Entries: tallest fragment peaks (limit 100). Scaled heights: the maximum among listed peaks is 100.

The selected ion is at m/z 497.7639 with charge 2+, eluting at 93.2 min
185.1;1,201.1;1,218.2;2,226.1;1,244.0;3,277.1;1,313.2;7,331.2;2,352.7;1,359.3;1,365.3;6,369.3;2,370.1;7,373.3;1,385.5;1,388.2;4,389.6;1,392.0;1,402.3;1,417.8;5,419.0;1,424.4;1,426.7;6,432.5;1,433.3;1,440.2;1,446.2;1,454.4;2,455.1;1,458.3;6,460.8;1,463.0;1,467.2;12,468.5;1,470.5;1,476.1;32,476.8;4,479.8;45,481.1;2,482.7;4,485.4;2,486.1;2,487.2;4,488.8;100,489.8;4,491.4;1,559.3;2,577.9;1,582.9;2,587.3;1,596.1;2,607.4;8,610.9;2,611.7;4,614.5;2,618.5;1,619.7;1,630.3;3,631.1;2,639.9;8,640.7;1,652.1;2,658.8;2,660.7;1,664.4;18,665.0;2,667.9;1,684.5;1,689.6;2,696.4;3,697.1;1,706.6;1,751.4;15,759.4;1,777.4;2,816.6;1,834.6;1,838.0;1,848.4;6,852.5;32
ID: [Carbamyl]-VTSGLEFAK
Probability correct: 90%
Modified residues: carbamylation on the N-terminus | Formula: C44H71N11O15 | Calculated mass: 993.5131 Da | Intensity explained: 50% | Bond coverage: 7 of 8 | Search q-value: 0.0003 | Protein: Peptidyl-prolyl cis-trans isomerase B (ppiB, P35137) | Organism: Bacillus subtilis
Interpreted peaks:
y2	218.2
y3	365.3
y5	607.4
y6	664.4
y7	751.4
y8	852.5
b2	244.0
b4	388.2
b6	630.3
b7	777.4
b8	848.4
b3-H2O	313.2
b4-H2O	370.1
precursor-H2O²⁺	488.8

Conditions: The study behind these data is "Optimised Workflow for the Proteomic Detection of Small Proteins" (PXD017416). Sample: Bacillus subtilis subsp. subtilis str. 168. Recorded for this sample: strain: 168 trp+; material: cells; extract: Lys-C digest; method: LTQ Orbitrap Elite, CID. Precursors were fragmented using CID. The fragment scans are low resolution (about ±0.5 m/z).